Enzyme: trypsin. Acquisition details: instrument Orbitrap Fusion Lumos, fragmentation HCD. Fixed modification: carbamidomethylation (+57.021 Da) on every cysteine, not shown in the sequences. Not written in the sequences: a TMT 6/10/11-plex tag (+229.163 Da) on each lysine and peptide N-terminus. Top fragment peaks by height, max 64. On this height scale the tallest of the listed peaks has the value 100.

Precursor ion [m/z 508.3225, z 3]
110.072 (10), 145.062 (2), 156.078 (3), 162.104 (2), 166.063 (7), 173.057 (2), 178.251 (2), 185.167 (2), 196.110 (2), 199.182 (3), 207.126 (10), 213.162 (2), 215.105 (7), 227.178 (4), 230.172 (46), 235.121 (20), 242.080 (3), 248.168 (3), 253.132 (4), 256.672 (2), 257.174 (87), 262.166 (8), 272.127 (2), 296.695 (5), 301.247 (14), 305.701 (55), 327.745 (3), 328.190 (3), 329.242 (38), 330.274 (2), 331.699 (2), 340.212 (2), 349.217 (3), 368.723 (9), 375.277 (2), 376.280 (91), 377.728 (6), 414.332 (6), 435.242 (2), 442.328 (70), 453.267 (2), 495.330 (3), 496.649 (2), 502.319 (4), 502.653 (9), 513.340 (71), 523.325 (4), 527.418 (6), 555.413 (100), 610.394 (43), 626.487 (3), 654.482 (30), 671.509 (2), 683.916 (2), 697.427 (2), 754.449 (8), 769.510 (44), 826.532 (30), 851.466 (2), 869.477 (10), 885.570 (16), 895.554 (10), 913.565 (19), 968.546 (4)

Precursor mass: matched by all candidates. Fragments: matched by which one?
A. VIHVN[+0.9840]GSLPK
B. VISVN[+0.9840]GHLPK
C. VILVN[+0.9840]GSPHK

C - VILVN[+0.9840]GSPHK. Matched fragment ions of the b and y series: 3 for A, 3 for B and 19 for C.

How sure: secure
Fragment matches:
y1: 376.280
y2: 513.340
y2^2+: 257.174
y3: 610.394
y3^2+: 305.701
y4: 697.427
y4^2+: 349.217
y5: 754.449
y5^2+: 377.728
y6: 869.477
y6^2+: 435.242
y7: 968.546
b1: 329.242
b2: 442.328
b3: 555.413
b4: 654.482
b5: 769.510
b6: 826.532
b7: 913.565
y2-H2O: 495.330
y4-H2O^2+: 340.212
y5-H2O^2+: 368.723
y6-H2O: 851.466
b7-H2O: 895.554
a1: 301.247
a2: 414.332
a3: 527.418
a4: 626.487
a7: 885.570
prec-H2O^3+: 502.319
int(GS): 145.062
int(N[+0.9840]G): 173.057
int(LV-CO): 185.167
int(IL-CO): 199.182
int(PH-CO): 207.126
int(LV): 213.162
int(VN[+0.9840]): 215.105
int(IL): 227.178
int(PH): 235.121
int(VN[+0.9840]G): 272.127
int(LVN[+0.9840]): 328.190
imm. H: 110.072
tag ion: 230.172